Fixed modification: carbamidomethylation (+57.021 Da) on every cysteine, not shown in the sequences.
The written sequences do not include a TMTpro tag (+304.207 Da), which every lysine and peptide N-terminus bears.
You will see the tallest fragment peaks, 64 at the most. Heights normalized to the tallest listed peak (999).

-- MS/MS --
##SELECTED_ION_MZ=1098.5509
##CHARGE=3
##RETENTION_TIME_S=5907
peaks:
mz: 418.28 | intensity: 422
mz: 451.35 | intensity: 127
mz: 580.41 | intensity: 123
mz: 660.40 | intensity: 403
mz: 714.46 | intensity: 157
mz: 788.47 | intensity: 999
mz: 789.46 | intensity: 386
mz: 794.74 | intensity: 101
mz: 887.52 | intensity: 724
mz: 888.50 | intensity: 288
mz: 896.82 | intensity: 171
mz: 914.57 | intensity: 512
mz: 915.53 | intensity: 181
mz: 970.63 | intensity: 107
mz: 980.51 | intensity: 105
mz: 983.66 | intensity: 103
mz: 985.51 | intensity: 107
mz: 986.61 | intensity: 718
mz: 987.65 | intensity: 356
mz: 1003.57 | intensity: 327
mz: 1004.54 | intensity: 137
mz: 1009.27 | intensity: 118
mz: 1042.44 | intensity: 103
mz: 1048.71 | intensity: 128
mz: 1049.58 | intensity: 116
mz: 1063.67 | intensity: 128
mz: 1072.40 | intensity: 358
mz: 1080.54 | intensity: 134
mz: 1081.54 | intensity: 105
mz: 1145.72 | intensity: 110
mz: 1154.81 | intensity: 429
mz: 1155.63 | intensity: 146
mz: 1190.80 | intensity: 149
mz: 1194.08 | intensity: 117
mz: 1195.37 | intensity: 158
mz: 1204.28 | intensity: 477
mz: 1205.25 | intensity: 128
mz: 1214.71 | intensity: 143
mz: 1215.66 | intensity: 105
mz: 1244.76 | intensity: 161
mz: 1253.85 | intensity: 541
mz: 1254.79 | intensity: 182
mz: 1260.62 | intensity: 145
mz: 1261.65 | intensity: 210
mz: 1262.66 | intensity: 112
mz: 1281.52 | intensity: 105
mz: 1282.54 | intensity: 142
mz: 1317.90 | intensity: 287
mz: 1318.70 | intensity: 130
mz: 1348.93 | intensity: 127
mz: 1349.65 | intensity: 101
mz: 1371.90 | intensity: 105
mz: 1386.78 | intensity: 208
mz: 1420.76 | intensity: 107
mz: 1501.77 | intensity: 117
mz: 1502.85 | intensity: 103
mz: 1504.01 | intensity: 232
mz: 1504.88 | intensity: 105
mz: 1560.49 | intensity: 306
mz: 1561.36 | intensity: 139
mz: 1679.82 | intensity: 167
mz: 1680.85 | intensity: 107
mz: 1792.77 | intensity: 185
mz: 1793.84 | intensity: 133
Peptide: LPAQSIWCCCVLDN[Deamidated]GDIVVGASDGIIR, 90%
PTMs: deamidation on N14
Theoretical neutral mass: 3292.6215 Da
Error: +2.8 ppm
Intensity explained: 67%
Bonds covered: 15 of 26
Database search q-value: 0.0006
Protein match: Phospholipase A-2-activating protein (PLAA, Q9Y263)
Precursor neutral mass: 3292.631 Da
Labelled peaks:
418.28,b1
660.40,y6
714.46,b4
788.47,y8
789.46,y8 M+1
887.52,y9
888.50,y9 M+1
914.57,b6
915.53,b6 M+1
986.61,y10
987.65,y10 M+1
1145.72,b17-H2O²⁺
1154.81,b17²⁺
1190.80,y21²⁺
1204.28,b18²⁺
1214.71,y12
1215.66,y12 M+1
1244.76,b19-H2O²⁺
1253.85,b19²⁺
1260.62,b8
1317.90,b21²⁺
1386.78,y14
1420.76,b9
1501.77,y15
1502.85,y15 M+1
1504.01,b25²⁺
1560.49,b26²⁺
1679.82,b11
1680.85,b11 M+1
1792.77,b12
1793.84,b12 M+1

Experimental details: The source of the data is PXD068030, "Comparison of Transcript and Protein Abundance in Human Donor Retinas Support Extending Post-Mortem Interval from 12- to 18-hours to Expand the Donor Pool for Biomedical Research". Organism: Homo sapiens. Recorded for this sample: material: retina (macular punch inferior to fovea); mixed in multiplex: post-mortem interval 12 h and 18 h, 7 donors; fraction: high pH fraction 27% acetonitrile. The peptides result from digestion with trypsin. The measurements used Orbitrap Eclipse as the mass spectrometer and CID for fragmentation. The fragment scans are low resolution (about ±0.5 m/z).